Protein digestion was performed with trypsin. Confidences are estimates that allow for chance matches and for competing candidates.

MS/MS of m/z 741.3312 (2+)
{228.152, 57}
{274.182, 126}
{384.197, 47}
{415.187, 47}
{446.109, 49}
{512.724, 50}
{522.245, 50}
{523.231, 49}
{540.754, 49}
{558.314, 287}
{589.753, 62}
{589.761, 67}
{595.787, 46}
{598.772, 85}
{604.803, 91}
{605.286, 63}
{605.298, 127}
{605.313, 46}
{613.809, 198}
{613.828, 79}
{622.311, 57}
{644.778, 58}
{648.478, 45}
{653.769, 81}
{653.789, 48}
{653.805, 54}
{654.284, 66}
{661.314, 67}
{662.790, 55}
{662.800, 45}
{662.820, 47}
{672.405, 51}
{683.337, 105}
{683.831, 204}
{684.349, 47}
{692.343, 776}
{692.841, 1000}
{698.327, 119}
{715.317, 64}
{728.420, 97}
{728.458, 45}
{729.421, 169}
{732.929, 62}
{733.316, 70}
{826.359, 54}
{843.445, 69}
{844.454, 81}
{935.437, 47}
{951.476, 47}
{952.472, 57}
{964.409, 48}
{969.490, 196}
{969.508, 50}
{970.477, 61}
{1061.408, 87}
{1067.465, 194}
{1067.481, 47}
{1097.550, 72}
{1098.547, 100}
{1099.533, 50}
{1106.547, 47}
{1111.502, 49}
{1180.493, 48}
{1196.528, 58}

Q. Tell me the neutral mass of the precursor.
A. 1480.648 Da, i.e. (m/z − 1.00728) × 2.

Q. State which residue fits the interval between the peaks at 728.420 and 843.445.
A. Measured gap 115.025 versus residue mass 115.027: a match to aspartate (D).

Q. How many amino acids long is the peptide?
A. Its length is 13 residues.

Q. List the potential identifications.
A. SAQQGS[Phospho]DGLHFVR
ID confidence: 0.95

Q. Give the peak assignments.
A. y2 at 274.18, b4 at 415.19, y4 at 558.31, y10-NH3++ at 589.75, b12-H3PO4++ at 605.29, y11-NH3++ at 653.79, b12++ at 654.28, prec-H3PO4++ at 692.34, prec-H3PO4++ iso1 at 692.84, y6 at 728.42, b9-H3PO4 at 826.36, y7 at 843.45, y9-H3PO4 at 969.49, b10 at 1061.41, y9 at 1067.47, y10-H3PO4 at 1097.55

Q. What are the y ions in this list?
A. y2, y4, y6, y7 and y9.

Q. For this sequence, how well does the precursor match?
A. A theoretical m/z of 741.3303 puts the error at +1.2 ppm.

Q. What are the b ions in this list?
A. b4, b10 and b12.